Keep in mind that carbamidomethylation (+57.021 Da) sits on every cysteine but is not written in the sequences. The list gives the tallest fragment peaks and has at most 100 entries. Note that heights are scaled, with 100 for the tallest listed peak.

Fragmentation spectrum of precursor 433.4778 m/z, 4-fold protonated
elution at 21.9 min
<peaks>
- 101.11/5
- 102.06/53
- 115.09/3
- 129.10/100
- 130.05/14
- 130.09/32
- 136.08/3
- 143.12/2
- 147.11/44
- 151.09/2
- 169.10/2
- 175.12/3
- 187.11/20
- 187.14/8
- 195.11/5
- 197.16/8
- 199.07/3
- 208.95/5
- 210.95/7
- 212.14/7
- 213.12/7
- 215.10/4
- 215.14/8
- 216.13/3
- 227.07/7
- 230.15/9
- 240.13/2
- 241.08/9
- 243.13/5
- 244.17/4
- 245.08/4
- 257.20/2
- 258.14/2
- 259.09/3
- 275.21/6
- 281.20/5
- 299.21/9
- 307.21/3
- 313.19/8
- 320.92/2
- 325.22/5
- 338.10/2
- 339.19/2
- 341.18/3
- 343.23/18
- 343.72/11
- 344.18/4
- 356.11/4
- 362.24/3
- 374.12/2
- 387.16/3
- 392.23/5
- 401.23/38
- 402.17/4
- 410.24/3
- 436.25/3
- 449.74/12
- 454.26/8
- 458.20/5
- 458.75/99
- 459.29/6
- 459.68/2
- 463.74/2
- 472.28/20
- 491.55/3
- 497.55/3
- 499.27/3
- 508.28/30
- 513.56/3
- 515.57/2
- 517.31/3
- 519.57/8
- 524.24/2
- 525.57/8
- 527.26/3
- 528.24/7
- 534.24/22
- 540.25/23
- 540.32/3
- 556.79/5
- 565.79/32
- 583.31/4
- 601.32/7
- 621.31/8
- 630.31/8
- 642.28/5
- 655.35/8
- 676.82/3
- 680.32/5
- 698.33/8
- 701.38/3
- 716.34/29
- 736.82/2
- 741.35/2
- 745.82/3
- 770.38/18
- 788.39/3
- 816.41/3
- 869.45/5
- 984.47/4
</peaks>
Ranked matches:
1. KTLEEDVDDRAPSKK [0.99]
Precursor mass error: -1.5 ppm; Explained intensity: 74%; Protein: Nucleolar GTP-binding protein 2 (GNL2, Q13823); Measured neutral mass: 1729.882 Da
Peak assignments:
  101.11 a1
  102.06 imm. E
  129.10 y1-H2O
  130.09 y1-NH3
  147.11 y1
  169.10 int(AP)
  187.11 int(DV-CO)
  187.14 int(TL-CO)
  212.14 b2-H2O
  213.12 b2-NH3
  215.10 int(DV)
  215.14 int(TL)
  216.13 int(SK)
  227.07 int(ED-H2O)
  230.15 b2
  241.08 int(EE-H2O)
  243.13 int(LE)
  245.08 int(ED)
  257.20 y2-H2O
  259.09 int(EE)
  275.21 y2
  313.19 int(PSK)
  325.22 b3-H2O
  339.19 y9+++
  343.23 b3
  343.72 y6++
  344.18 int(TLE)
  356.11 int(EED-H2O)
  362.24 y3
  374.12 int(EED)
  387.16 int(DDR)
  392.23 y7-H2O++
  401.23 y7++
  449.74 y8-H2O++
  454.26 b4-H2O
  458.20 int(DDRA)
  458.75 y8++
  459.29 y4
  472.28 b4
  499.27 y9-H2O++
  508.28 y9++
  556.79 y10-H2O++
  565.79 y10++
  583.31 b5-H2O
  601.32 b5
  621.31 y11-H2O++
  630.31 y11++
  676.82 b12-NH3++
  698.33 b6-H2O
  716.34 b6

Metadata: Sample from Homo sapiens. Conditions of this sample: method: strong cation exchange fractionation; extract: strong cation exchange peptide fraction; fraction: SCX fraction 5. Protease: trypsin. The fragments were produced by HCD.